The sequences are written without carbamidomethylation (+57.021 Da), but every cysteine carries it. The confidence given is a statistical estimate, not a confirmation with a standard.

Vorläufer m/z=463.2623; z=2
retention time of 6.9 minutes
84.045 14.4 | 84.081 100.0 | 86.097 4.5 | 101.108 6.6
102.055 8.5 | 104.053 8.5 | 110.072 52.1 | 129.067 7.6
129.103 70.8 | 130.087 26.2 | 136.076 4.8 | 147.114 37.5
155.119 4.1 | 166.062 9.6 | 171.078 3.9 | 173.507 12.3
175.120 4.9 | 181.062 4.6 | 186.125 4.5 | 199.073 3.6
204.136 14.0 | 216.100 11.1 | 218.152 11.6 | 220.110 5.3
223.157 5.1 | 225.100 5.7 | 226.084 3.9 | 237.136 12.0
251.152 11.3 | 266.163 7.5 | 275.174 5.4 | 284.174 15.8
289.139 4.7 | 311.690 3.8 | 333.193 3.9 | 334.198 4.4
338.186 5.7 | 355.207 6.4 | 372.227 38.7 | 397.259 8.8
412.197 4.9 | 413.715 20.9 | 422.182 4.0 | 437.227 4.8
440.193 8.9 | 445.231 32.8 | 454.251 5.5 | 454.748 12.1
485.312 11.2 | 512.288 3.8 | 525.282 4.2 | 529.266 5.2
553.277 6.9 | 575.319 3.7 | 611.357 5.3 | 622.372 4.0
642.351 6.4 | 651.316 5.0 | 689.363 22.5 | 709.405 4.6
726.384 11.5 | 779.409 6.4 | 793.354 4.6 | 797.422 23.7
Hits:
1) KADVDLHK: 99%
Mods: none
Share of listed intensity explained: 51%
Bonds covered: 7 of 7
Source protein: Small ribosomal subunit protein uS13A (RPS18A, P0CX55)
Taxon: Saccharomyces cerevisiae
Neutral mass: 924.510 Da
Residues the ladder does not order: none
Peak identities:
147.114: y1
284.174: y2
397.259: y3
512.288: y4
611.357: y5
726.384: y6
797.422: y7
529.266: b5
642.351: b6
779.409: b7
129.103: y1-H2O
130.087: y1-NH3
266.163: y2-H2O
101.108: a1
454.748: p-NH3²⁺
84.081: K-NH3 immonium
86.097: L/I immonium
110.072: H immonium

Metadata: The origin of the sample is Saccharomyces cerevisiae. The sample: method: nano C18 LC, Orbitrap Fusion DDA, label-free. The enzyme used for digestion was trypsin. Tandem mass spectra were obtained by HCD.